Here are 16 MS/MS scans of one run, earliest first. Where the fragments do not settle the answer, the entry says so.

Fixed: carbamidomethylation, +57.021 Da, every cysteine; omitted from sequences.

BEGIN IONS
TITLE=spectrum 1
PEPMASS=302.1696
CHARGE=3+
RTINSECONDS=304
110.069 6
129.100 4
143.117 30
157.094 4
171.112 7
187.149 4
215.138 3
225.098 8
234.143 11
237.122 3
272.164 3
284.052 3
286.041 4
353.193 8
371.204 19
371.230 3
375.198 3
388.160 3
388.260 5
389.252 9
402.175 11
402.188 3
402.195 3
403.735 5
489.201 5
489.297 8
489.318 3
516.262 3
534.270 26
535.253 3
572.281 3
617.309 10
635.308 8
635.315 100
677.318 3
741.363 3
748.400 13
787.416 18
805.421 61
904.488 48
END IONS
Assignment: VGLTYHSK (near certain, 99%)
Modified residues: none; Backbone bonds with an ion: 6 of 7
Labelled peaks: 110.069 (imm(H)); 129.100 (a2+); 143.117 (int GL-CO); 171.112 (int GL); 215.138 (int LT); 225.098 (int HS); 234.143 (y2+); 353.193 (y3-H2O+); 371.204 (y3+); 371.230 (b4+); 388.160 (int YHS); 402.175 (int TYH); 516.262 (y4-H2O+); 534.270 (y4+); 617.309 (y5-H2O+); 635.315 (y5+); 748.400 (y6+); 787.416 (y7-H2O+); 805.421 (y7+); 904.488 (p+)

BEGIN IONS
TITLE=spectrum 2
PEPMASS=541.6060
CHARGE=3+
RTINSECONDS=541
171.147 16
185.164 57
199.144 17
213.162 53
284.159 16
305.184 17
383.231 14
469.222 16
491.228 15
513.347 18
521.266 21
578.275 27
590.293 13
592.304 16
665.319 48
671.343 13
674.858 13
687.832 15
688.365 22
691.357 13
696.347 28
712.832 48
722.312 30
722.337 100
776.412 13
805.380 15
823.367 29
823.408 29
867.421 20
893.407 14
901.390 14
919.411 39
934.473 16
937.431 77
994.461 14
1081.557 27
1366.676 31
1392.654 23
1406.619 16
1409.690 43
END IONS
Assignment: VVSETLTTHEYESK (toss-up, 60%)
Labelled peaks: 171.147 (a2+); 199.144 (b2+); 712.832 (y12++); 893.407 (y7+); 994.461 (y8+); 1406.619 (y12-H2O+)

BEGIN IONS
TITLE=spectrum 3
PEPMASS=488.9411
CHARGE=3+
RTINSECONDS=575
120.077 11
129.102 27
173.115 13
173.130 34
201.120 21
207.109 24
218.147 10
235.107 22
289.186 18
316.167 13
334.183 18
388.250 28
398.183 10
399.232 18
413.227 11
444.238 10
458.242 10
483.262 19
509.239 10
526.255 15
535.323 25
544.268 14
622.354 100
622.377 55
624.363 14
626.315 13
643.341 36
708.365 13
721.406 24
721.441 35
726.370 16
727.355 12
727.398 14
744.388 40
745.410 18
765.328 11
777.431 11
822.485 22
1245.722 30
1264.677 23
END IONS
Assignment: SLKEGQTVSFVAAK (near certain, 99%)
Modified residues: none; Backbone bonds with an ion: 8 of 13
Labelled peaks: 129.102 (y1-H2O+); 173.130 (a2+); 201.120 (b2+); 218.147 (y2+); 235.107 (int SF); 289.186 (y3+); 388.250 (y4+); 413.227 (b8-H2O++); 483.262 (p-NH3+++); 535.323 (y5+); 622.354 (y6+); 626.315 (b6-NH3+); 643.341 (b6+); 726.370 (b7-H2O+); 727.355 (b7-NH3+); 744.388 (b7+); 822.485 (y8+); 1264.677 (y12+)

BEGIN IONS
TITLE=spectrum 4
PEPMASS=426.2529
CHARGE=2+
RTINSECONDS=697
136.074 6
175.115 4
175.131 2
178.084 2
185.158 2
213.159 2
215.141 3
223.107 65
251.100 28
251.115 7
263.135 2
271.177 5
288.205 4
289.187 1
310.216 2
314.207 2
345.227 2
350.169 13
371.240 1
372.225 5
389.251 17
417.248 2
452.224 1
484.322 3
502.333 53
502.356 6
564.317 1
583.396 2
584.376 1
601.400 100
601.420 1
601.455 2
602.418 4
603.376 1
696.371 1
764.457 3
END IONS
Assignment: SYVLTLR (near certain, 99%)
Modified residues: none; Backbone bonds with an ion: 6 of 6
Labelled peaks: 136.074 (imm(Y)); 175.115 (y1+); 213.159 (int VL); 223.107 (a2+); 251.100 (b2+); 263.135 (int YV); 271.177 (y2-NH3+); 288.205 (y2+); 314.207 (int VLT); 350.169 (b3+); 371.240 (y3-H2O+); 372.225 (y3-NH3+); 389.251 (y3+); 417.248 (p-H2O++); 484.322 (y4-H2O+); 502.333 (y4+); 583.396 (y5-H2O+); 584.376 (y5-NH3+); 601.400 (y5+); 764.457 (y6+)

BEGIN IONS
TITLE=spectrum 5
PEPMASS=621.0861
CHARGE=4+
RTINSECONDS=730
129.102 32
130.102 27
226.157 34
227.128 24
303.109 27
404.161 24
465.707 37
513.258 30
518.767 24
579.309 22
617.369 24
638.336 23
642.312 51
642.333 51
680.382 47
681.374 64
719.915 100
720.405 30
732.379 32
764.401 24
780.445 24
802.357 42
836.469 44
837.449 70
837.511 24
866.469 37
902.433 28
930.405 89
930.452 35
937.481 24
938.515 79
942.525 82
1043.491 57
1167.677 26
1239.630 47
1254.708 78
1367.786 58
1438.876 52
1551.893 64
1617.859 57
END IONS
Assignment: IRQDECQIALSPKPLDIQAASK (very likely, 90%)
Modified residues: only the fixed ones; Backbone bonds with an ion: 10 of 21
Labelled peaks: 129.102 (y1-H2O+); 465.707 (b7++); 617.369 (y6+); 642.312 (b5+); 719.915 (y14++); 732.379 (y7+); 802.357 (b6+); 866.469 (b15-H2O++); 930.405 (b7+); 942.525 (y9+); 1043.491 (b8+); 1167.677 (y11+); 1254.708 (y12+); 1367.786 (y13+); 1551.893 (y15+)

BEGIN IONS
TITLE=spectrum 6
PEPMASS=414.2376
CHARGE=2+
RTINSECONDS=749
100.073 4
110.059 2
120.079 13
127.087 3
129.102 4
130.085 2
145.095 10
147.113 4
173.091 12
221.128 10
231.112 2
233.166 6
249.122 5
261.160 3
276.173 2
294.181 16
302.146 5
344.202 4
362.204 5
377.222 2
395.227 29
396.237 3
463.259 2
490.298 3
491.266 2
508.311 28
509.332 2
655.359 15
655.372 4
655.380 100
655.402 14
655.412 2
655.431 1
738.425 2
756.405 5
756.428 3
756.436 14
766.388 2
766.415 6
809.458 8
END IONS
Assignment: ATFITFK (near certain, 99%)
Modified residues: none; Backbone bonds with an ion: 6 of 6
Labelled peaks: 120.079 (imm(F)); 129.102 (y1-H2O+); 130.085 (y1-NH3+); 145.095 (a2+); 147.113 (y1+); 173.091 (b2+); 221.128 (int TF-CO); 231.112 (int TF-H2O); 233.166 (int FI-CO); 249.122 (int TF); 261.160 (int FI); 276.173 (y2-H2O+); 294.181 (y2+); 302.146 (b3-H2O+); 362.204 (int TFI); 377.222 (y3-H2O+); 395.227 (y3+); 490.298 (y4-H2O+); 508.311 (y4+); 655.380 (y5+); 756.428 (y6+)

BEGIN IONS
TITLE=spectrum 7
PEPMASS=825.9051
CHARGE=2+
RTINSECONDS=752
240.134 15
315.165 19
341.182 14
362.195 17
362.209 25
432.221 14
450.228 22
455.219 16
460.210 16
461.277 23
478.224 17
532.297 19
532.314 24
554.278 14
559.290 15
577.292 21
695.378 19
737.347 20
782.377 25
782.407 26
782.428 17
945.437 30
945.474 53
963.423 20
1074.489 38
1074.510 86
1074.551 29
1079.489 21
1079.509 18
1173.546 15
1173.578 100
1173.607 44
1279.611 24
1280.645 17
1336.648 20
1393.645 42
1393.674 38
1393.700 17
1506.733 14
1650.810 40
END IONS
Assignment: GSIGYVEYSYAVTNK (near certain, 99%)
Modified residues: none; Backbone bonds with an ion: 11 of 14
Labelled peaks: 240.134 (b3-H2O+); 315.165 (b4+); 362.209 (y3+); 461.277 (y4+); 478.224 (b5+); 532.314 (y5+); 559.290 (b6-H2O+); 577.292 (b6+); 695.378 (y6+); 782.407 (y7+); 945.474 (y8+); 1074.510 (y9+); 1173.578 (y10+); 1336.648 (y11+); 1393.674 (y12+); 1506.733 (y13+); 1650.810 (p+)

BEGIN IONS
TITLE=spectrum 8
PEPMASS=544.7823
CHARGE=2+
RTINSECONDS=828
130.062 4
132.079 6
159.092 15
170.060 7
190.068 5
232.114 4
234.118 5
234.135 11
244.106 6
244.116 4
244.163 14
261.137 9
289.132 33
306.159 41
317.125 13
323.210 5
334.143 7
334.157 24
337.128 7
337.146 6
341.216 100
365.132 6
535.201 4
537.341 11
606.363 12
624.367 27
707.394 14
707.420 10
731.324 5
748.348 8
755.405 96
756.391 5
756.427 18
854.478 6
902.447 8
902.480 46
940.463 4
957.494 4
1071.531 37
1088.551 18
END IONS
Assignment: WFMSPVPPK (near certain, 99%)
Modified residues: none; Backbone bonds with an ion: 6 of 8
Labelled peaks: 159.092 (imm(W)); 244.163 (y2+); 306.159 (a2+); 334.157 (b2+); 341.216 (y3+); 537.341 (y5+); 606.363 (y6-H2O+); 624.367 (y6+); 748.348 (b6+); 755.405 (y7+); 902.480 (y8+); 1088.551 (p+)

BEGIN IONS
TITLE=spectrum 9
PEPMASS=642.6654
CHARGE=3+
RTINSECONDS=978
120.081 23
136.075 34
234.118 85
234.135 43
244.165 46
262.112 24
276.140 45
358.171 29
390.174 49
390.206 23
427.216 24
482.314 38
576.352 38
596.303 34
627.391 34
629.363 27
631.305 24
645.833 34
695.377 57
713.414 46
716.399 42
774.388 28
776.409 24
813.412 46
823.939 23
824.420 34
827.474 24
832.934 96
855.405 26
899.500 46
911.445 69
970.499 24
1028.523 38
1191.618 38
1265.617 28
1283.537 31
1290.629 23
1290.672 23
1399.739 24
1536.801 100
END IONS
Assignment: NFQFVVYEWHFGKPK (near certain, 99%)
Modified residues: none; Backbone bonds with an ion: 10 of 14
Labelled peaks: 120.081 (imm(F)); 136.075 (imm(Y)); 244.165 (y2+); 390.174 (b3+); 576.352 (y5+); 596.303 (y9++); 645.833 (y10++); 695.377 (y11++); 713.414 (y6+); 823.939 (y13-H2O++); 824.420 (y13-NH3++); 832.934 (y13++); 899.500 (y7+); 1028.523 (y8+); 1290.672 (y10+); 1536.801 (y12+)

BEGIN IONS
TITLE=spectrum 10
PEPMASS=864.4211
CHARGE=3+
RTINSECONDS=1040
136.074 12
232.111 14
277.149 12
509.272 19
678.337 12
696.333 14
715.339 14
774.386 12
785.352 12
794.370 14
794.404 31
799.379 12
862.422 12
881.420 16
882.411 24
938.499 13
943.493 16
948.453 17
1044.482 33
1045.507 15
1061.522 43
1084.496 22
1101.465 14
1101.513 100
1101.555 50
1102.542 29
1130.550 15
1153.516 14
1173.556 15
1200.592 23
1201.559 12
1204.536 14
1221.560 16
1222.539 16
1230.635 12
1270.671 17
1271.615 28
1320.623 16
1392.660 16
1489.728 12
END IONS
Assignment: YISDLANGNICVAVGYSGDIYQAK (very likely, 90%)
Modified residues: only the fixed ones; Backbone bonds with an ion: 10 of 23
Labelled peaks: 136.074 (imm(Y)); 509.272 (y4+); 794.404 (y7+); 881.420 (y8+); 948.453 (b9+); 1044.482 (y9+); 1061.522 (b10+); 1084.496 (y10-NH3+); 1101.513 (y10+); 1200.592 (y11+); 1204.536 (b11-NH3+); 1221.560 (b11+); 1271.615 (y12+); 1320.623 (b12+)

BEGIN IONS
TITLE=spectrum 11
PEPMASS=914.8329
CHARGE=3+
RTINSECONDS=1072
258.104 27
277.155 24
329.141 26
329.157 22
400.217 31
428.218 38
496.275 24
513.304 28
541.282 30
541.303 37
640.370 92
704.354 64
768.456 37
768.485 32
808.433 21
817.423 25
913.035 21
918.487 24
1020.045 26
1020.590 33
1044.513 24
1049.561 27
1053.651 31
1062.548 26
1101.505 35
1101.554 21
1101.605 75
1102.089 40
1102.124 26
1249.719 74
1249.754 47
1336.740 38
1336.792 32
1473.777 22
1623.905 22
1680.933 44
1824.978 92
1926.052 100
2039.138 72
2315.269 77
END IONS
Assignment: GEAAVLYITGSGSSLSPVWVKPPVATR (near certain, 99%)
Modified residues: none; Backbone bonds with an ion: 13 of 26
Labelled peaks: 258.104 (b3+); 277.155 (int LY); 329.141 (b4+); 400.217 (a5+); 428.218 (b5+); 513.304 (a6+); 541.303 (b6+); 640.370 (y6+); 704.354 (b7+); 768.485 (y7+); 918.487 (b9+); 1062.548 (b11+); 1101.554 (b12-H2O+); 1101.605 (y21++); 1249.754 (y11+); 1336.792 (y12+); 1623.905 (y15+); 1680.933 (y16+); 1824.978 (y18+); 1926.052 (y19+); 2039.138 (y20+); 2315.269 (y22+)

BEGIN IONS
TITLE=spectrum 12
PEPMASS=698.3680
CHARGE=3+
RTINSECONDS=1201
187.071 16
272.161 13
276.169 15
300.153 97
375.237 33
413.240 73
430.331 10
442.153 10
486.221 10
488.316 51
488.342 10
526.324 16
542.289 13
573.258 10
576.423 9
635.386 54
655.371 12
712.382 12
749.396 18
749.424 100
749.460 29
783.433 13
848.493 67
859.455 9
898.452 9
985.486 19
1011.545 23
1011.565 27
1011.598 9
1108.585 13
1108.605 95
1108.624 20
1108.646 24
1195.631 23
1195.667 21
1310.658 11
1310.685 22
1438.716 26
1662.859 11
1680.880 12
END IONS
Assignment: DALIIEGADSPYVNFLVTR (near certain, 99%)
Modified residues: none; Backbone bonds with an ion: 16 of 18
Labelled peaks: 187.071 (b2+); 272.161 (a3+); 276.169 (y2+); 300.153 (b3+); 375.237 (y3+); 413.240 (b4+); 488.316 (y4+); 526.324 (b5+); 635.386 (y5+); 655.371 (b6+); 712.382 (b7+); 749.424 (y6+); 783.433 (b8+); 848.493 (y7+); 898.452 (b9+); 985.486 (b10+); 1011.565 (y8+); 1108.624 (y9+); 1195.631 (y10+); 1310.685 (y11+); 1438.716 (y13+); 1662.859 (y15-H2O+); 1680.880 (y15+)

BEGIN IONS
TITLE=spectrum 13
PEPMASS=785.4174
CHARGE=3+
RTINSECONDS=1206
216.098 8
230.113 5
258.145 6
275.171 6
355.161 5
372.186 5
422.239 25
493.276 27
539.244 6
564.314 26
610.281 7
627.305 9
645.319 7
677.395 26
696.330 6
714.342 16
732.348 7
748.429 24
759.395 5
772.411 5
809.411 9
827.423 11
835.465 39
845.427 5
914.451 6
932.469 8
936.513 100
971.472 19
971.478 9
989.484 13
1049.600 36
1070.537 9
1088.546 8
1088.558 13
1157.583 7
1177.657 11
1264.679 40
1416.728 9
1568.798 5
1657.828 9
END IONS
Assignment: QSASTTASLSGVSQLTSALAAFQK (near certain, 99%)
Modified residues: none; Backbone bonds with an ion: 12 of 23
Labelled peaks: 216.098 (b2+); 258.145 (y2-NH3+); 275.171 (y2+); 372.186 (int GVSQ); 422.239 (y3+); 493.276 (y4+); 564.314 (y5+); 677.395 (y6+); 748.429 (y7+); 835.465 (y8+); 936.513 (y9+); 1049.600 (y10+); 1177.657 (y11+); 1264.679 (y12+)

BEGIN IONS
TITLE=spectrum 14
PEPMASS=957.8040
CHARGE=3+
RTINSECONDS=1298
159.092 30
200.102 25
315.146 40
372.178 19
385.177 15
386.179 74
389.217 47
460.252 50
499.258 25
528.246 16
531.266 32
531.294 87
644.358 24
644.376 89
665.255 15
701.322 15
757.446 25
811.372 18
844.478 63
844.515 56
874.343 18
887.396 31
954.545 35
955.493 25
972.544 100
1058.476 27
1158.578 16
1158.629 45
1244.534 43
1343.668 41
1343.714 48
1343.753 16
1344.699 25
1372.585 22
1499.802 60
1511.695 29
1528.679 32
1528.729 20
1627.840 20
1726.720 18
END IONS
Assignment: AQWLSDWGNWQGVGQWQSIIAAGGQK (near certain, 99%)
Modified residues: none; Backbone bonds with an ion: 17 of 25; Protein: Autotransporter domain-containing esterase (YA0595_09420, A0AAW4DY07); Position in protein: 351-376
Labelled peaks: 159.092 (imm(W)); 200.102 (b2+); 315.146 (int QW); 386.179 (b3+); 389.217 (y4+); 460.252 (y5+); 499.258 (b4+); 531.294 (y6+); 644.376 (y7+); 701.322 (b6+); 757.446 (y8+); 844.478 (y9+); 887.396 (b7+); 954.545 (y10-H2O+); 955.493 (y18-H2O++); 972.544 (y10+); 1058.476 (b9+); 1158.629 (y11+); 1244.534 (b10+); 1343.714 (y13+); 1372.585 (b11+); 1499.802 (y15+); 1511.695 (b13-NH3+); 1528.679 (b13+); 1627.840 (y16+)

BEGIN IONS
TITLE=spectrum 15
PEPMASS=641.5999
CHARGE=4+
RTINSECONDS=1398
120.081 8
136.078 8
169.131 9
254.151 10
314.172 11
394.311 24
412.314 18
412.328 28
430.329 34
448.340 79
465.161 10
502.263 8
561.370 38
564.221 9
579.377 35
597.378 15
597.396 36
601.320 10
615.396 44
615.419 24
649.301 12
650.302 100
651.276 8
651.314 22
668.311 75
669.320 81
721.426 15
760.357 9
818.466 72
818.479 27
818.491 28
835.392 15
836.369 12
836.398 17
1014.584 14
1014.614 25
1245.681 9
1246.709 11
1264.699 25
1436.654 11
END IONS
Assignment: GDYEVGFQQVAELLPVPGVTFVAK (very likely, 90%)
Modified residues: none; Backbone bonds with an ion: 6 of 23
Labelled peaks: 120.081 (imm(F)); 136.078 (imm(Y)); 465.161 (b4+); 564.221 (b5+); 721.426 (y7+); 818.479 (y8+); 1014.584 (y10+); 1436.654 (b13+)

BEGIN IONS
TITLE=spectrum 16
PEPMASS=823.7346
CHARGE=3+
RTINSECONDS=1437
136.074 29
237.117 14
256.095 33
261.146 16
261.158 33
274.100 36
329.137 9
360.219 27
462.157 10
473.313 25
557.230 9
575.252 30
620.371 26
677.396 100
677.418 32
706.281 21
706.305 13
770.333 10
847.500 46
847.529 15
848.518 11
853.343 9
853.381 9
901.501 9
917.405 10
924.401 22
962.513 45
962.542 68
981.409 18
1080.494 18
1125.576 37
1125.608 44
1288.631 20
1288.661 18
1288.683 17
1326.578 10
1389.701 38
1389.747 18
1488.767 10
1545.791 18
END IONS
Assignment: DSAMGLMFAGVTYYDGIGFLVNK (near certain, 99%)
Modified residues: none; Backbone bonds with an ion: 17 of 22; Protein: Amino acid ABC transporter substrate-binding protein (YA0595_06420, A0AAW4DWC3); Position in protein: 113-135
Labelled peaks: 136.074 (imm(Y)); 256.095 (b3-H2O+); 261.158 (y2+); 274.100 (b3+); 360.219 (y3+); 462.157 (b5+); 473.313 (y4+); 557.230 (b6-H2O+); 575.252 (b6+); 620.371 (y5+); 677.396 (y6+); 706.281 (b7+); 847.500 (y8+); 853.343 (b8+); 924.401 (b9+); 962.542 (y9+); 981.409 (b10+); 1080.494 (b11+); 1125.608 (y10+); 1288.661 (y11+); 1326.578 (b13-H2O+); 1389.701 (y12+); 1488.767 (y13+); 1545.791 (y14+)

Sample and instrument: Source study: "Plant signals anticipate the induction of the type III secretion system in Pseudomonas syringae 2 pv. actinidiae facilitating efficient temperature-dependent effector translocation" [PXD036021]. Species sampled: Pseudomonas syringae. Sample conditions: material: culture supernatant (secretome); medium: hrp-inducing minimal medium (HIM). Protease: trypsin. Analysis was carried out on TripleTOF 5600.